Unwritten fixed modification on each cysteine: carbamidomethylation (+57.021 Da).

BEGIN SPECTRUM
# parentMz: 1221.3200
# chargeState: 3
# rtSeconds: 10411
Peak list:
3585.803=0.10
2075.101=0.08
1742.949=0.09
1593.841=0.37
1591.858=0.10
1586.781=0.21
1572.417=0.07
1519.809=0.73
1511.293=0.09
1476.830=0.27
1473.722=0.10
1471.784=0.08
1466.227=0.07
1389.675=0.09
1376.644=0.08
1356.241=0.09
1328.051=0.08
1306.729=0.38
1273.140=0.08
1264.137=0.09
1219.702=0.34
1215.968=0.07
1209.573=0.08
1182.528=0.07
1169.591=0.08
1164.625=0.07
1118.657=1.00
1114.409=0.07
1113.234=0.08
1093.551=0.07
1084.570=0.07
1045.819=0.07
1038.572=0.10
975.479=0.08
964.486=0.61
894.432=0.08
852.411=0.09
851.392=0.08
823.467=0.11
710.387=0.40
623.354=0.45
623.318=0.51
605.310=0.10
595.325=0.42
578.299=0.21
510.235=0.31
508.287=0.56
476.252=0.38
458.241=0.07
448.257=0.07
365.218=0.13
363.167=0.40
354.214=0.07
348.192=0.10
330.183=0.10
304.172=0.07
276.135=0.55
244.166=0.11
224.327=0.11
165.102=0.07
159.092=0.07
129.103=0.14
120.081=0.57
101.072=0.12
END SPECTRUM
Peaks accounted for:
244.166 → y2
623.354 → y6
710.387 → y7
823.467 → y8
1118.657 → y11
1219.702 → y12
1306.729 → y13
1476.830 → y15
1591.858 → y16
2075.101 → y21
348.192 → b3
476.252 → b4
623.318 → b5
894.432 → b8
1473.722 → b14
1586.781 → b15
1519.809 → b30²⁺
354.214 → y3-H2O
330.183 → b3-H2O
458.241 → b4-H2O
605.310 → b5-H2O
1169.591 → b23-NH3²⁺
1511.293 → b30-NH3²⁺
448.257 → a4
595.325 → a5
276.135 → int(FQ)
363.167 → int(SFQ)
508.287 → int(PGPQK)
510.235 → int(SFQF)
101.072 → imm. Q
120.081 → imm. F
Leading candidate: LSFQFPSSGSAQVHIPSISVDGLSTPVVLSPGPQKP isolated at M+1
Confidence in the match: fairly confident, 90%
Molecular formula: C166H262N42O51 | Intensity explained: 71% | Organism: Homo sapiens | Measured neutral mass: 3660.938 Da (M+1 peak)

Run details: Sample from Homo sapiens. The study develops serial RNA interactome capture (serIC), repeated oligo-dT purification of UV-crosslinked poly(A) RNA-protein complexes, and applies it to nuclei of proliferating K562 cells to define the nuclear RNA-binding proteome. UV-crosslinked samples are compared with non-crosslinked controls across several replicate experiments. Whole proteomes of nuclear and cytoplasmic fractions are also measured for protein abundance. Fragmentation was carried out by HCD.